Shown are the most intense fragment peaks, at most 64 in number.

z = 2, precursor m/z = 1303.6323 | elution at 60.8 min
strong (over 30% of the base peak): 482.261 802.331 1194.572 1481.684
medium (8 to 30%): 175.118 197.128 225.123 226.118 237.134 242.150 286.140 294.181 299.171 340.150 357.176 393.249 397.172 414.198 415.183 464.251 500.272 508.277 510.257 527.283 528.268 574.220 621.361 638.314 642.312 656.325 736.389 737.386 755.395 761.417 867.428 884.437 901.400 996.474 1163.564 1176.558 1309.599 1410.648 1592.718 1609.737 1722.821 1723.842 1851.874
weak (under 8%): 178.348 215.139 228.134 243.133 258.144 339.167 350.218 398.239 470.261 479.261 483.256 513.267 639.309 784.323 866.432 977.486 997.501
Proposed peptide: ELDGIQVELQATDPTEMDLDVFK (very strong)
Mods: none | Formula: C113H180N26O42S | Precursor error: +1.2 ppm | Cleavages seen: 18 of 22 | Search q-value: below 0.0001 | Observed mass: 2605.250 Da | Residues whose order the peaks leave open: E1-L2, D3-G4, P14-T15, F22-K23
Peak assignments: 215.139 = a2; 225.123 = b2-18; 228.134 = int. QV; 242.150 = int. IQ; 243.133 = b2; 286.140 = int. LDG; 294.181 = y2; 299.171 = int. GIQ; 339.167 = int. QVE-18; 340.150 = b3-18; 357.176 = int. QVE; 393.249 = y3; 397.172 = b4-18; 398.239 = int. GIQV; 414.198 = int. DGIQ; 415.183 = b4; 470.261 = int. IQVE; 500.272 = a5; 508.277 = y4; 510.257 = b5-18; 528.268 = b5; 574.220 = int. PTEMD; 621.361 = y5; 638.314 = b6-18; 656.325 = b6; 736.389 = y6; 737.386 = b7-18; 755.395 = b7; 866.432 = b8-18; 867.428 = y7; 884.437 = b8; 996.474 = y8; 1176.558 = y10-18; 1194.572 = y10; 1309.599 = y11; 1410.648 = y12; 1481.684 = y13; 1592.718 = y14-17; 1609.737 = y14; 1722.821 = y15; 1851.874 = y16

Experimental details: Taxon: Arabidopsis thaliana. Label-free proteomics of Arabidopsis seedlings overexpressing AtYchF1 or AtRPS7 in their respective knockdown mutant backgrounds. Lines expressing interaction-deficient mutant forms are included to assess the functional significance of the YchF1–RPS7 interaction, with Columbia wild type as a control. Total protein from 11-day-old whole seedlings, chloroform-methanol precipitation, urea lysis, DTT/iodoacetamide, overnight tryptic digestion, C18 desalting; label-free LC-MS/MS on an Orbitrap Fusion Lumos. Experimental condition: material: whole seedlings; time: 11 days old. Protease used: trypsin. Spectra were acquired by HCD fragmentation; the instrument was Orbitrap Fusion Lumos.